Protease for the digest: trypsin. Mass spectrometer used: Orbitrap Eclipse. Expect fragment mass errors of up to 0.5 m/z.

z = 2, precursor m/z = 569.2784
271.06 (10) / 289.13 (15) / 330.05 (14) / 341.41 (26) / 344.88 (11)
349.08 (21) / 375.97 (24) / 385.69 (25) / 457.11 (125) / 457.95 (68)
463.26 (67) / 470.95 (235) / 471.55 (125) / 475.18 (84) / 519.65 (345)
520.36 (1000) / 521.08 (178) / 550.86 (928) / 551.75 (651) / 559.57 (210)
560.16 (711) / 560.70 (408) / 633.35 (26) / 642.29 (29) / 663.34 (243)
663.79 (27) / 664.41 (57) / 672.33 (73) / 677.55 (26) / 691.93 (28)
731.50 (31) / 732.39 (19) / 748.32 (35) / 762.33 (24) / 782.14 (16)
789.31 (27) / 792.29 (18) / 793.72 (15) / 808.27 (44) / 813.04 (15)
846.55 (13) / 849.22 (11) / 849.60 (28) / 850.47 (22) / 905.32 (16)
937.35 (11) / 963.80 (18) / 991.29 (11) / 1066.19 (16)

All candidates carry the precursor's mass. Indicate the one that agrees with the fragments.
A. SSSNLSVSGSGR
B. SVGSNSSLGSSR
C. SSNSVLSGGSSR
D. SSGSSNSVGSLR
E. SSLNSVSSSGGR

Selected: C, SSNSVLSGGSSR. The b and y ion matches total 4 for A, 5 for B, 11 for C, 4 for D and 7 for E.

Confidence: very high, 99%
Peaks accounted for:
349.08,y3
375.97,b4
457.11,b5-H2O
463.26,y5
475.18,b5
560.16,precursor-H2O^2+
663.34,y7
762.33,y8
789.31,b9
849.60,y9